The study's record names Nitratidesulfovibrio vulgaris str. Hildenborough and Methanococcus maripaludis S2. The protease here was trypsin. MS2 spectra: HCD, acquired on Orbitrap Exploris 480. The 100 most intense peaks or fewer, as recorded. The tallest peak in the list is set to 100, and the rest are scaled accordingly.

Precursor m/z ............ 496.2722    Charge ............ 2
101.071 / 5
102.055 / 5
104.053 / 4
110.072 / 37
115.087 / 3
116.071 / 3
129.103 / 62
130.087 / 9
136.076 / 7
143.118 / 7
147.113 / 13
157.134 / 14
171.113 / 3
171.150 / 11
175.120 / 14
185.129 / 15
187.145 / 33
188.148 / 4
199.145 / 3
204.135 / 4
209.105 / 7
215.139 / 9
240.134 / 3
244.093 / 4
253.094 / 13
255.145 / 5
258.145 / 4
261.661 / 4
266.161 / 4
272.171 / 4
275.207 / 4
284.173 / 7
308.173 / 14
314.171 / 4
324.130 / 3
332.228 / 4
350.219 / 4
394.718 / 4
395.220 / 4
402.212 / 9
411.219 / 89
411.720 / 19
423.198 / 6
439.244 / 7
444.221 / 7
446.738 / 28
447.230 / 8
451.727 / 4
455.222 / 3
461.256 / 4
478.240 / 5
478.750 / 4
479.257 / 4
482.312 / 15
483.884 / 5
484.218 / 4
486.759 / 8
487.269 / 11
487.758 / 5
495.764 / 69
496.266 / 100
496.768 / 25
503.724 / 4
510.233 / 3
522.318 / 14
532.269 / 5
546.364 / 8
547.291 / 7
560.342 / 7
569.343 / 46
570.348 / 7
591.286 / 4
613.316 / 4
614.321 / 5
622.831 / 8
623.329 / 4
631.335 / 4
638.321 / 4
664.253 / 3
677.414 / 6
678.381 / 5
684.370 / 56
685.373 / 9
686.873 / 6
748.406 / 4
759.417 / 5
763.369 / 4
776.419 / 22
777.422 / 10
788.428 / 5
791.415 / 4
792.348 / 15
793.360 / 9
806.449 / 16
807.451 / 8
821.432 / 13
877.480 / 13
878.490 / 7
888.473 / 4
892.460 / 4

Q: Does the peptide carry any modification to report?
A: None.

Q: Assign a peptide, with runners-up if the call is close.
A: VAHDSPLPR (0.99)

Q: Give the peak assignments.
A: 110.072 (imm. H), 143.118 (a(2)), 171.113 (b(2)), 175.120 (y(1)), 209.105 (int(AH)), 253.094 (int(HD)), 255.145 (y(2)-NH3), 272.171 (y(2)), 308.173 (b(3)), 324.130 (int(AHD)), 402.212 (y(7)-H2O^2), 411.219 (y(7)^2), 411.720 (y(7)^2 M+1), 423.198 (b(4)), 446.738 (y(8)^2), 482.312 (y(4)), 487.269 (parent-H2O^2), 510.233 (b(5)), 569.343 (y(5)), 570.348 (y(5) M+1), 684.370 (y(6)), 685.373 (y(6) M+1), 821.432 (y(7)), 892.460 (y(8))